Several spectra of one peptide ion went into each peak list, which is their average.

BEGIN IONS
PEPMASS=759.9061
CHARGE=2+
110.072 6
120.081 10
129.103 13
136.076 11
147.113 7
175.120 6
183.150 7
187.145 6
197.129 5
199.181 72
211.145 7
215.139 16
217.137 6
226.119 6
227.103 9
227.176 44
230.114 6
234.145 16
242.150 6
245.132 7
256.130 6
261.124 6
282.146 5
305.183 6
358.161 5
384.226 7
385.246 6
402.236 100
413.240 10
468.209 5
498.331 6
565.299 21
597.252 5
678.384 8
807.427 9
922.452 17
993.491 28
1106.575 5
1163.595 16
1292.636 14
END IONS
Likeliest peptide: LLEGLADELYPASK
Confidence: high, 99%
Chemical formula: C69H111N15O23; Matched intensity: 78%; Bonds covered: 12 of 13; Order taken from the database: none
Assignments:
129.103	y1-H2O
136.076	immonium Y
147.113	y1
199.181	a2
227.176	b2
234.145	y2
242.150	internal-GLA
256.130	internal-PAS
261.124	internal-YP
305.183	y3
358.161	internal-DEL
384.226	y4-H2O
385.246	a4
402.236	y4
413.240	b4
565.299	y5
678.384	y6
807.427	y7
922.452	y8
993.491	y9
1106.575	y10
1163.595	y11
1292.636	y12

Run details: The sample is from Escherichia coli. Which fragmentation method? HCD.